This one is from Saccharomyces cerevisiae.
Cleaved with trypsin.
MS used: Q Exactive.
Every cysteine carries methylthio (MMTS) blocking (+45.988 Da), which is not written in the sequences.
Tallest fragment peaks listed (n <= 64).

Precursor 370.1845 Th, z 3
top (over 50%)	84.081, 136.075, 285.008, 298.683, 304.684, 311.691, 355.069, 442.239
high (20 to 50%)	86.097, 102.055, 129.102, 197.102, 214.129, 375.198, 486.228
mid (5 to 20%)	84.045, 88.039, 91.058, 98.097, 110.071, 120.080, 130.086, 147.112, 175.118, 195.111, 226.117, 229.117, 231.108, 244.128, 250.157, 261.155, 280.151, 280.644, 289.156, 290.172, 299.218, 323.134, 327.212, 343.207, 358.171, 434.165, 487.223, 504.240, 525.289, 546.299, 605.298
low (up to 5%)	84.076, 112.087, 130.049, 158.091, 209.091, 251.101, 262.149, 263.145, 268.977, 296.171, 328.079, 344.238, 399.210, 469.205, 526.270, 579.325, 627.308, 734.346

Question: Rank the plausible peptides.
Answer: GRIDYENNK
Reliability: 99%

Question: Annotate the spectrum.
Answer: imm E-H2O 84.045; imm K-NH3 84.081; imm L/I 86.097; imm D 88.039; imm E 102.055; imm R-NH3 112.087; y1-H2O 129.102; y1-NH3 130.086; imm Y 136.075; y1 147.112; b2-NH3 197.102; b2 214.129; y2-NH3 244.128; y2 261.155; a3 299.218; b3 327.212; y3-NH3 358.171; y3 375.198; b4 442.239; y4-H2O 486.228; y4 504.240; b5 605.298; b6 734.346